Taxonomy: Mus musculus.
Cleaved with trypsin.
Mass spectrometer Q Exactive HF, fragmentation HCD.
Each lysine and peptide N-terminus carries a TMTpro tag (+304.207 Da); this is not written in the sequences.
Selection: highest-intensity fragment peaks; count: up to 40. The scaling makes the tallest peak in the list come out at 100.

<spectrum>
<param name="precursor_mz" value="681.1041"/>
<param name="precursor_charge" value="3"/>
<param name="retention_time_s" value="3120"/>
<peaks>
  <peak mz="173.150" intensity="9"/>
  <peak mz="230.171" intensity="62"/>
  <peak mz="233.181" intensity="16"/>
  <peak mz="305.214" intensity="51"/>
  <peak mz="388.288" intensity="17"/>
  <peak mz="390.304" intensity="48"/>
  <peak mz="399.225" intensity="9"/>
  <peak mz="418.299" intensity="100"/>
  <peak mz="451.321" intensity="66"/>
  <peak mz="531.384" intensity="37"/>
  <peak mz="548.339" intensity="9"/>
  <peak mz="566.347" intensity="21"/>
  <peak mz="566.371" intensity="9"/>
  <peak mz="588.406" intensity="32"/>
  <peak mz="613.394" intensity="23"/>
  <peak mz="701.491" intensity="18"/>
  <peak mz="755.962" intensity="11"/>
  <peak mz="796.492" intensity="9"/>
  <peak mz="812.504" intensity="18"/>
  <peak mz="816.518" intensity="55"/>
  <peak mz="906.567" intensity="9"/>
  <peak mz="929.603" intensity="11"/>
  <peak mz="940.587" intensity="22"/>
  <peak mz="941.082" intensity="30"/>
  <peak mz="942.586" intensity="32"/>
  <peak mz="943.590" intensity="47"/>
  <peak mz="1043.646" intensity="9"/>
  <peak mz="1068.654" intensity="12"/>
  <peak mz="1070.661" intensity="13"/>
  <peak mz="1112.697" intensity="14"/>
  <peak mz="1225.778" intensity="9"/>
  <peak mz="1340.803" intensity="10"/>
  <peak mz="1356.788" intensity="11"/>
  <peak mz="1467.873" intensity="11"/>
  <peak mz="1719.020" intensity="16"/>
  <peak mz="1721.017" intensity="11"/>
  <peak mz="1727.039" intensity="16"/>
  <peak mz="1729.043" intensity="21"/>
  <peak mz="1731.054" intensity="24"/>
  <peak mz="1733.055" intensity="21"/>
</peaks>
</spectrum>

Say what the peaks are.
  305.214 whole tag
  390.304 a1+
  399.225 internal-IGID
  418.299 b1+
  451.321 y1+
  531.384 b2+
  548.339 y2-H2O+
  566.347 y2+
  588.406 b3+
  613.394 y5++
  701.491 b4+
  755.962 y8++
  812.504 y9++
  816.518 b5+
  929.603 b6+
  1043.646 b7+
  1112.697 y4+
  1225.778 y5+
  1340.803 y6+

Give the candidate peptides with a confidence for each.
IIGIDINKDK
Confidence in the match: 99%

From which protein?
All-trans-retinol dehydrogenase [NAD(+)] ADH7 (Adh7, Q64437), residues 219 to 228 (other genes whose proteins hold it: 1).